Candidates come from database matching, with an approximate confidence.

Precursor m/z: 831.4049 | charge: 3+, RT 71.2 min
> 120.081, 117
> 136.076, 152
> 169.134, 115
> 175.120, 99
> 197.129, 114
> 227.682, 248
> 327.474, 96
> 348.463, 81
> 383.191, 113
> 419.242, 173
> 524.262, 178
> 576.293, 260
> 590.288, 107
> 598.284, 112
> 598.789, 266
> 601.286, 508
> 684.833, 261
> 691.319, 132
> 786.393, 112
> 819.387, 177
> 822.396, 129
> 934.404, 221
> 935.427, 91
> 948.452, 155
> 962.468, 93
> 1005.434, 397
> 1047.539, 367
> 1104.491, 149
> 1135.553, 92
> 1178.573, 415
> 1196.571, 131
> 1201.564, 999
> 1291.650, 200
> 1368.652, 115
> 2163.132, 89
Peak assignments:
immonium F 120.081
immonium Y 136.076
int. PV-CO 169.134
y1 175.120
int. PV 197.129
int. PVAD 383.191
b8++ 524.262
y4 576.293
y10++ 601.286
y5 691.319
y6 819.387
y7 934.404
b7 948.452
y8 1005.434
b8 1047.539
y9 1104.491
b9 1178.573
y10 1201.564
b10 1291.650
Putative peptide: FTDHLK[+43.0058]YVMLPVADQDQC[+57.0215]IR (prob. 85%); or something else (prob. 15%)
Modifications: carbamylation on K6 and carbamidomethylation on C18
Formula: C109H170N30O33S2
Precursor mass error: -2.4 ppm
Bond coverage: 11 of 19
Protein: Haptoglobin (HP, P00738)
Protein positions: 292-311
Species: Homo sapiens

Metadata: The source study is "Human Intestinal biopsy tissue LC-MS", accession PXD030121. The sample is from Homo sapiens. Proteomic analysis of colon biopsy tissue from ulcerative colitis patients, comparing responders and non-responders to infliximab, and severe versus mild disease without infliximab history. The aim is to identify candidate drug targets and predictors of non-response to infliximab. The sample: material: colon biopsy tissue; clinical group: severe ulcerative colitis; treatment: none (no infliximab history). The peptides come from proteins digested with trypsin. Run on Orbitrap Exploris 480, fragmented with HCD.